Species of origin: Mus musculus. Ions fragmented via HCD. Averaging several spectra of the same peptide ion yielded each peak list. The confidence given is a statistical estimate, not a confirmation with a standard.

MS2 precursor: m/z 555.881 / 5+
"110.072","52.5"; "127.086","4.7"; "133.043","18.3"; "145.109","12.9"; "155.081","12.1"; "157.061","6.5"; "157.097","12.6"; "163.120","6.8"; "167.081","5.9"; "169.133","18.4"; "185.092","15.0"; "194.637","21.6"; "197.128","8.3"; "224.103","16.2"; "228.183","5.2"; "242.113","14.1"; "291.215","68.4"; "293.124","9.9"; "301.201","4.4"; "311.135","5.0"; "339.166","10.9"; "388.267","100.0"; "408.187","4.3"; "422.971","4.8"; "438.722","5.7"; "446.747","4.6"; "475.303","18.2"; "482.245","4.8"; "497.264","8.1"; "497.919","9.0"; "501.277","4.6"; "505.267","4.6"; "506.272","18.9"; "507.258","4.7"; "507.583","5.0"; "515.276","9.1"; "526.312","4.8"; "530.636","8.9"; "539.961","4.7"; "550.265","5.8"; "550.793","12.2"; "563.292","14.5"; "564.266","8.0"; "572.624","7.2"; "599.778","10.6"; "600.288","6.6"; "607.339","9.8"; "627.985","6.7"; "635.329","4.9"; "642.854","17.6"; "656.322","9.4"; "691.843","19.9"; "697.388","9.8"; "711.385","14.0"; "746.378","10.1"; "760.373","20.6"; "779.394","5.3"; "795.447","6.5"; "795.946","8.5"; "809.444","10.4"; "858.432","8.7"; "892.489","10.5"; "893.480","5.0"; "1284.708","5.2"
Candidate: (+144.10)-RHSAS(+79.97)NLHALAHPVPSPGSC(+57.02)SPK(+144.10)
Estimated confidence: low
Competing matches: (+144.10)-RHS(+79.97)ASNLHALAHPVPSPGSC(+57.02)SPK(+144.10) [low]
Too few site-determining ions to place the modification firmly.
Matched peaks for the leading candidate: 388.27 = y2, 291.22 = y1, 110.07 = imm H, 194.64 = y2^2, 760.37 = b12^2, 691.84 = b11^2, 169.13 = internal PV-CO, 133.04 = imm C(cam), 475.30 = y3, 642.85 = b11-H3PO4^2, 224.10 = internal SPG-H2O, 185.09 = internal PS, 242.11 = internal SPG, 711.39 = b12-H3PO4^2, 145.11 = whole tag, 157.10 = internal PS-CO, 550.79 = b9-H3PO4^2, 155.08 = internal PG, 339.17 = internal PSPG, 599.78 = b9^2, 892.49 = b7-H3PO4, 809.44 = b14-H3PO4^2, 607.34 = b10-H3PO4^2, 656.32 = b10^2, 515.28 = b8-H3PO4^2, 858.43 = b14^2, 197.13 = internal PV, 564.27 = b8^2, 572.62 = b14^3, 600.29 = b9^2+i, 167.08 = internal PS-H2O, 438.72 = y7^2, 779.39 = y6, 1284.71 = b11-H3PO4, 893.48 = b7-H3PO4+i, 507.58 = b12^3+i, 635.33 = y4, 482.25 = y8^2, 507.26 = b12^3, 127.09 = internal PG-CO, 446.75 = b7-H3PO4^2